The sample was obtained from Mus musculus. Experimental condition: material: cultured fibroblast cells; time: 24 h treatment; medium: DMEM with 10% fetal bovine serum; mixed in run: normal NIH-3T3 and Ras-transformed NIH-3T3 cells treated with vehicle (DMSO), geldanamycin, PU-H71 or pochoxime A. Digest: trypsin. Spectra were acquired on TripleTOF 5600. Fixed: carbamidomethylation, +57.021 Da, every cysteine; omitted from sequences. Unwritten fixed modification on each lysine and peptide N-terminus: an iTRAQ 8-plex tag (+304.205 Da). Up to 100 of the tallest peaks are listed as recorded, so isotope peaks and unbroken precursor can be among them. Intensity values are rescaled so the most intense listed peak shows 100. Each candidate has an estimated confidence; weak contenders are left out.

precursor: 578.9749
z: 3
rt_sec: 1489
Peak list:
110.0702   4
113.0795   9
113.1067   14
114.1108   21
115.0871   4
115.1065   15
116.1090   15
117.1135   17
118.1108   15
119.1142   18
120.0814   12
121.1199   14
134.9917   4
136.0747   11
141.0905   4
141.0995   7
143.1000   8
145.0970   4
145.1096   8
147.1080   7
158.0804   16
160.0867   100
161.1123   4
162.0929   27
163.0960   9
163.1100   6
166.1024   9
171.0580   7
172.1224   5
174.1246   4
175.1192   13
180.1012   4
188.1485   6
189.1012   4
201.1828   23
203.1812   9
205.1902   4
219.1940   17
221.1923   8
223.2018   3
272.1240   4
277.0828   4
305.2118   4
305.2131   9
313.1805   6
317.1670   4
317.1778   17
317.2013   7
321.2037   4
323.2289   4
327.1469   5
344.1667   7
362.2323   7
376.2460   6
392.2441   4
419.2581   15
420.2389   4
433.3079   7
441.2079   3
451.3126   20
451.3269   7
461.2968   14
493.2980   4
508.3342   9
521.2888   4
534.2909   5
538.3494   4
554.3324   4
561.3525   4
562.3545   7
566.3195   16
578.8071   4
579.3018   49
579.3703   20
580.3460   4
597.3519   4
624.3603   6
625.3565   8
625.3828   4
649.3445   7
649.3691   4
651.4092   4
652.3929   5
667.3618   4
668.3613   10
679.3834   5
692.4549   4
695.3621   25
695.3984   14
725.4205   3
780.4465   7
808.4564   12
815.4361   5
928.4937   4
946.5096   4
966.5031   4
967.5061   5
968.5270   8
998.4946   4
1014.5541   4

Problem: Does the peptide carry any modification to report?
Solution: Yes; oxidation on M5.

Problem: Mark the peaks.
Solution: 451.3126 (y1 +K), 651.4092 (y3 +AE), 780.4465 (y4 +E), 419.2581 (b1 +N), 566.3195 (b2 +F), 695.3621 (b3 +E), 808.4564 (b4 +L), 433.3079 (y1-H2O), 562.3545 (y2-H2O), 317.2013 (y3-H2O^2), 667.3618 (a3), 305.2131 (intact tag), 113.1067 (tag reporter), 114.1108 (tag reporter), 115.1065 (tag reporter), 116.1090 (tag reporter), 117.1135 (tag reporter), 118.1108 (tag reporter), 119.1142 (tag reporter), 121.1199 (tag reporter)

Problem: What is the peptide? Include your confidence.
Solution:
1. NFELM[Oxidation]EAEK (prob. 99%)

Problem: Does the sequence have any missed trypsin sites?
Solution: No missed cleavages.

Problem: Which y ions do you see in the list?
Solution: y1, y3 and y4.

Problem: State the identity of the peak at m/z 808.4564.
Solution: Ion b4 is the peak at m/z 808.4564: the first 4 residues (NFEL), charge 1+.

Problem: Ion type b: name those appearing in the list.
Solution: b1, b2, b3 and b4.